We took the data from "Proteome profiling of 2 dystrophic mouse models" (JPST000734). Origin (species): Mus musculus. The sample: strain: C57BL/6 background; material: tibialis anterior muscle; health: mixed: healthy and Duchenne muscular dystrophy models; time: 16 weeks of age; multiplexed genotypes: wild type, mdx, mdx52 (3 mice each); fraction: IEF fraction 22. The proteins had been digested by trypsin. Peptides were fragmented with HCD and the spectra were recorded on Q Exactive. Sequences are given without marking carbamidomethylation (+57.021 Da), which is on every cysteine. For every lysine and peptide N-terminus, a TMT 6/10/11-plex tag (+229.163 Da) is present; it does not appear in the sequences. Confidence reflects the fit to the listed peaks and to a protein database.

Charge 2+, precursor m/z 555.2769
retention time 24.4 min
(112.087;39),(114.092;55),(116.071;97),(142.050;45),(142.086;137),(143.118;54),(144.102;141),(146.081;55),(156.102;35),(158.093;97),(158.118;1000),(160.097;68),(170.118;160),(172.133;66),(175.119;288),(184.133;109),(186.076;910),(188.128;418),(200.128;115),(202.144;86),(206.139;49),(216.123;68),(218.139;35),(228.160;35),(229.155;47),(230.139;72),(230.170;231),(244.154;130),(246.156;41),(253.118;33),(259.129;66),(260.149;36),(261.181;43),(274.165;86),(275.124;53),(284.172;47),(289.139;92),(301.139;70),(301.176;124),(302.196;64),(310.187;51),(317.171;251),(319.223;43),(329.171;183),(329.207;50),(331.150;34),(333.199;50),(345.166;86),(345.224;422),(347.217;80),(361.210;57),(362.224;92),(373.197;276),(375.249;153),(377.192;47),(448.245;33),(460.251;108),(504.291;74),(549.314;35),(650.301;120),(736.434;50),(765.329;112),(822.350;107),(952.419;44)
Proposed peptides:
1. MSSDDGIR, 0.90
2. M(+15.99)SADDGIR, 0.05
More than one peptide fits the precursor and some of the fragments.
Modifications: only the fixed ones
Theoretical neutral mass: 1108.5386 Da
Explained intensity: 20%
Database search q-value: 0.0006
Protein's organism: Mus musculus
Ion assignments under the best match:
- y1, 175.12
- y3, 345.22
- y4, 460.25
- b1, 361.21
- b2, 448.25
- b4, 650.30
- b5, 765.33
- b6, 822.35
- y1-NH3, 158.09
- R-NH3 immonium, 112.09
- whole tag, 230.17